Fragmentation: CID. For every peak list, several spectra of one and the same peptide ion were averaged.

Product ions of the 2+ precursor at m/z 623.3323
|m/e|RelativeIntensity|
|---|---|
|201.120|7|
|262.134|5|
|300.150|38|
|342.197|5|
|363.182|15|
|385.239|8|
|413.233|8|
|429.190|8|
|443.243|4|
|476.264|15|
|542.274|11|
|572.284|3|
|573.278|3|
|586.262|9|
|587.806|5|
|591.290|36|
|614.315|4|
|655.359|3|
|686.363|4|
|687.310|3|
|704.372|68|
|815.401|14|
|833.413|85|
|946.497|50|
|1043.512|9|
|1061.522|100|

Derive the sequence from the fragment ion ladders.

Since the precursor at m/z 623.3323 has charge 2+, its neutral mass is 1244.650 Da.

The y ladder begins at 19.018 (water plus a proton) and is read from the C-terminus:
y2 262.134: +243.116 = a gap, perhaps D + K, or G + W, or R + S
y3 363.182: +101.048 = T
y4 476.264: +113.082 = L/I
y5 591.290: +115.026 = D
y6 704.372: +113.082 = L/I
y7 833.413: +129.041 = E
y8 946.497: +113.084 = L/I
y9 1061.522: +115.025 = D
From: last y ion; to: whole peptide (MH+); difference: 184.14 = a gap, perhaps A + L/I

For the b series, read from the N-terminus and start from a proton (1.007):
b(n) 300.150: +299.143 = residues not identified by this step
b(n) 413.233: +113.083 = L/I
b(n) 542.274: +129.041 = E
b(n) 655.359: +113.085 = L/I

Reading, N- to C-terminus: {184.14}DLELDLT{243.116} (unresolved stretches are given as masses). Read L as L or I.

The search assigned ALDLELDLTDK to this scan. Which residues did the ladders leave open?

184.14 = AL (calculated 184.121)
243.116 = DK (calculated 243.122)
Whole peptide: calculated 1244.650 Da, measured 1244.650.

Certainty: very high, 99%
Fragment annotation: 262.134 y2+, 300.150 b3+, 342.197 internal-LDL, 363.182 y3+, 385.239 a4+, 413.233 b4+, 443.243 internal-LDLT, 476.264 y4+, 542.274 b5+, 573.278 y5-H2O+, 587.806 y10++, 591.290 y5+, 614.315 precursor-H2O++, 655.359 b6+, 686.363 y6-H2O+, 704.372 y6+, 815.401 y7-H2O+, 833.413 y7+, 946.497 y8+, 1043.512 y9-H2O+, 1061.522 y9+